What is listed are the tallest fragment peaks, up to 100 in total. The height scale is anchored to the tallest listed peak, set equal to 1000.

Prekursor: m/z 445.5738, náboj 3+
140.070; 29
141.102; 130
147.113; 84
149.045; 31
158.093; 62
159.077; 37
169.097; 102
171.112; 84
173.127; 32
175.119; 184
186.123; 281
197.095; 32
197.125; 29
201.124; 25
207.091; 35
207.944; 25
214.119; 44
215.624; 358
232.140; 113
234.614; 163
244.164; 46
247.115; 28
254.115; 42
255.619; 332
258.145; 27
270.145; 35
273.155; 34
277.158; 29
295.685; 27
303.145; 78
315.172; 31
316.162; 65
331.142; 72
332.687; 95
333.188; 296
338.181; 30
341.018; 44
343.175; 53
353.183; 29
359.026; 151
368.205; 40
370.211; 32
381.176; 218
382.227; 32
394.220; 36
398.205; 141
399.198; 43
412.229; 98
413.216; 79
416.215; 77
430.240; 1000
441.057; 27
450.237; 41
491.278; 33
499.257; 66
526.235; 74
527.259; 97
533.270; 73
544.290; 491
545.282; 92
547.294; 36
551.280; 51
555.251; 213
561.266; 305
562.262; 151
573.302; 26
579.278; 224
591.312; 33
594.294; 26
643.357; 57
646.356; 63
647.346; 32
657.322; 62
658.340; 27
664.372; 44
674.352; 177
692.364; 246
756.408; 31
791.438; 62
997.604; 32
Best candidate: ETK(+57.02)YLVNPTGR (confidence 45%); (+57.02)-ETKYLVNPTGR (confidence 30%); none of these (confidence 25%)
The fragments leave the site open.
Observed mass: 1333.700 Da
Peaks accounted for, taking the likeliest candidate: 430.240 [y4], 544.290 [y5], 215.624 [y4^2], 561.266 [b4-18], 333.188 [y3], 186.123 [VN-28 internal], 692.364 [b5], 579.278 [b4], 175.119 [y1], 674.352 [b5-18], 398.205 [b3-18], 232.140 [y2], 412.229 [y4-18], 527.259 [y5-17], 413.216 [y4-17], 416.215 [b3], 316.162 [y3-17], 158.093 [y1-17], 791.438 [b6], 643.357 [y6], 551.280 [a4], 214.119 [VN internal], 664.372 [a5], 450.237 [TK(+57.02)Y internal], 159.077 [TG internal], 370.211 [y7-17^2], 315.172 [y3-18]

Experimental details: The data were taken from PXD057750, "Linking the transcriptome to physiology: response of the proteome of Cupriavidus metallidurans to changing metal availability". Species: Cupriavidus metallidurans CH34. Recorded for this sample: medium: Tris-buffered mineral salt medium with sodium gluconate. The peptides result from digestion with trypsin. Measured on Orbitrap Exploris 480 (HCD).